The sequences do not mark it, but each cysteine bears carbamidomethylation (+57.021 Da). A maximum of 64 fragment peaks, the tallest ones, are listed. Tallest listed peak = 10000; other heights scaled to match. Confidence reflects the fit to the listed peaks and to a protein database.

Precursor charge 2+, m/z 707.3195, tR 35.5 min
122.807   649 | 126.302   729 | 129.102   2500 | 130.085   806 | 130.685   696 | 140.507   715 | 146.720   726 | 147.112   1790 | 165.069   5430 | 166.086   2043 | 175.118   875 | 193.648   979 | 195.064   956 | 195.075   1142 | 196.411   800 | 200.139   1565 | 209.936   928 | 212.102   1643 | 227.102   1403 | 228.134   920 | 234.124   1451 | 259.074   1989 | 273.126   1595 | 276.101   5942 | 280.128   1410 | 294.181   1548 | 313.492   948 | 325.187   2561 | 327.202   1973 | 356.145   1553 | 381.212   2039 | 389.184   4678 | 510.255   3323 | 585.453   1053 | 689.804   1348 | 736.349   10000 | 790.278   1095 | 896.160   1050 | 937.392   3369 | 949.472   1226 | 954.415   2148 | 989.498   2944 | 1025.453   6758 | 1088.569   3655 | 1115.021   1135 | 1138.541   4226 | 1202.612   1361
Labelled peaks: 147.112 = y1 +K; 294.181 = y2 +F; 381.212 = y3 +S; 510.255 = y4 +E; 736.349 = y6 +PE; 954.415 = y7 +W(+31.99); 1025.453 = y8 +A; 1138.541 = y9 +L; 276.101 = b2 +M(+15.99)Q; 389.184 = b3 +L; 129.102 = y1-18; 130.085 = y1-17; 937.392 = y7-17; 212.102 = b2-64; 259.074 = b2-17; 325.187 = b3-64; 227.102 = internal PE; 356.145 = internal PEE
Proposed peptides:
  M(+15.99)QLAW(+31.99)PEESFK: fairly high
Mods: oxidation on M1 and dioxidation on W5
Error: -2.7 ppm
Explained intensity: 58%
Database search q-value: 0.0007
Source protein: Cytochrome-c oxidase (Fjoh_1641, A5FJE4)
Residues: 61-71
Neutral mass: 1412.624 Da
Residues whose order the peaks leave open: M1-Q2, P6-E7

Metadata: The sample was taken from Flavobacterium johnsoniae UW101. Sample details: strain: UW101; extract: SDS-PAGE gel bands, trypsin digest. The digesting enzyme was trypsin. Recorded on Orbitrap Fusion Lumos.